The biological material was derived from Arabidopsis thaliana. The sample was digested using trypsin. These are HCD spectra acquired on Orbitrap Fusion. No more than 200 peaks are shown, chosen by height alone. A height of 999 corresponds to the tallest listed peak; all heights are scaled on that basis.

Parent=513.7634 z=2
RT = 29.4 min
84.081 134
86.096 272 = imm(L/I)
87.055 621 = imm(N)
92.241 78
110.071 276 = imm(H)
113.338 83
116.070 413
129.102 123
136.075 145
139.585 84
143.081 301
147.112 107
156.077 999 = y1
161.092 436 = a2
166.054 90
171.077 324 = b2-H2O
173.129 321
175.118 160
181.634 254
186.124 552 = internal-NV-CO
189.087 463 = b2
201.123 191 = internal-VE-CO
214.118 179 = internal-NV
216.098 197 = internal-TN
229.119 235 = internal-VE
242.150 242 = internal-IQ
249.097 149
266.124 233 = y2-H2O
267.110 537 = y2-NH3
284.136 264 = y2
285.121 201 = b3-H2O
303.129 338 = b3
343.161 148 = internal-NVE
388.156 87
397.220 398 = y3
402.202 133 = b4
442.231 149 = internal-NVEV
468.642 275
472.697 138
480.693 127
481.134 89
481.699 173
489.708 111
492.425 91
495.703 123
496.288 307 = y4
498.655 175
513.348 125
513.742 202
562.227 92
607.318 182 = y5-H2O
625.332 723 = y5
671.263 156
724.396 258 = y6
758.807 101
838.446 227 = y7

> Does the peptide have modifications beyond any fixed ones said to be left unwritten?
Modifications to report: none.

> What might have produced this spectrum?
STNVEVIQH
Conf.: almost certain
Close rivals: none in contention

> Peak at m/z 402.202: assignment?
The identity of the m/z 402.202 peak is b4: the first 4 residues (STNV), charge 1+.

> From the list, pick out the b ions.
b2, b3 and b4.